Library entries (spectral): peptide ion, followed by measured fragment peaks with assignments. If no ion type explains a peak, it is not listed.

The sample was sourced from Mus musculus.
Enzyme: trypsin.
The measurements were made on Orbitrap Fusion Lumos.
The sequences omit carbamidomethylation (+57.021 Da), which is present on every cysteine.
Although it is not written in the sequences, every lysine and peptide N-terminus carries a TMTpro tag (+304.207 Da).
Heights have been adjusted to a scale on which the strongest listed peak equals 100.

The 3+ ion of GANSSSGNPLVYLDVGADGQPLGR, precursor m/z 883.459
136.075 / 22 "imm(Y)"; 158.092 / 7 "y1-NH3+"; 175.118 / 25 "y1+"; 183.149 / 30 "int. PL-CO"; 211.143 / 21 "int. PL"; 232.140 / 6 "y2+"; 259.103 / 7 "int. SGN"; 263.138 / 5 "int. VY";
305.214 / 19 "cleaved tag"; 362.235 / 6 "b1+"; 425.250 / 15 "y4-NH3+"; 433.272 / 7 "b2+"; 442.276 / 32 "y4+"; 547.315 / 21 "b3+"; 627.356 / 60 "y6+"; 634.347 / 14 "b4+";
693.385 / 7 "a5+"; 703.366 / 10 "b5-H2O+"; 721.379 / 18 "b5+"; 742.381 / 9 "y7+"; 808.414 / 10 "b6+"; 813.418 / 5 "y8+"; 847.421 / 5 "b7-H2O+"; 865.433 / 8 "b7+";
866.433 / 8 "b7+ isotope"; 870.441 / 46 "y9+"; 951.481 / 13 "a8+"; 962.448 / 14 "b8-NH3+"; 969.511 / 43 "y10+"; 979.473 / 100 "b8+"; 1059.500 / 19 "b9-NH3+"; 1076.527 / 23 "b9+";
1084.535 / 21 "y11+"; 1189.609 / 23 "b10+"; 1360.681 / 33 "y13+"
Match confidence: 0.99